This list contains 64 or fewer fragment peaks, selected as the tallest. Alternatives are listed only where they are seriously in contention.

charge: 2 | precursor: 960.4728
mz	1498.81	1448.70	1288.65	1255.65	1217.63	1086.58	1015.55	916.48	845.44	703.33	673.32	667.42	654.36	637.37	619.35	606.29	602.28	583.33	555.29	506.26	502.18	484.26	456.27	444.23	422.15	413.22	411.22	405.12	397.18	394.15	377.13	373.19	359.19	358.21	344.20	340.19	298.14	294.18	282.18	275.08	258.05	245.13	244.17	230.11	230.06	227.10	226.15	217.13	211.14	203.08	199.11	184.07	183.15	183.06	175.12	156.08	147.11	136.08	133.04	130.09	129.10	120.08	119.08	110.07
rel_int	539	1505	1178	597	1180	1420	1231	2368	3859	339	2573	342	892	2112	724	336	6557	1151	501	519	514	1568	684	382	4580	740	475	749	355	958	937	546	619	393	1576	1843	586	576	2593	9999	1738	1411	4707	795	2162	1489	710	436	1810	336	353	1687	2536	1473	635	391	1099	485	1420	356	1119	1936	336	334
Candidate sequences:
1) C(cam)NFPIAMAVAPELFDPK (0.99)
Modified residues: carbamidomethylation on C1
Mass error: -0.6 ppm
Cleavages seen: 13 of 16
Measured neutral mass: 1918.931 Da
Order taken from the database: C1-N2, P4-I5, P11-E12
Peaks accounted for:
  147.11 y1
  244.17 y2
  359.19 y3
  506.26 y4
  619.35 y5
  845.44 y7
  916.48 y8
  1015.55 y9
  1086.58 y10
  1217.63 y11
  1288.65 y12
  1498.81 y14
  275.08 b2
  422.15 b3
  703.33 b6
  129.10 y1-H2O
  130.09 y1-NH3
  226.15 y2-H2O
  258.05 b2-NH3
  405.12 b3-NH3
  502.18 b4-NH3
  133.04 a1
  394.15 a3
  183.15 internal PI-CO
  199.11 internal PE-CO
  203.08 internal AM
  211.14 internal PI
  217.13 internal FP-CO
  227.10 internal PE
  245.13 internal FP
  282.18 internal PIA
  298.14 internal APE
  340.19 internal PEL
  358.21 internal FPI
  373.19 internal AMAV
  411.22 internal APEL
  413.22 internal PIAM
  484.26 internal PIAMA
  583.33 internal PIAMAV
  602.28 internal PELFD
  120.08 immonium F

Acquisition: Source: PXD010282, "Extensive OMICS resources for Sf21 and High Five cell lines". Organisms in this study: Spodoptera frugiperda and Trichoplusia ni. Conditions of this sample: strain: Sf21; material: cells; extract: tryptic peptides, high pH reversed-phase prefractionated; method: MaxQuant Andromeda peak list, HCD FTMS. Protein cleavage by trypsin. Where isotope peaks gave a fragment's charge, it was converted to its singly charged m/z.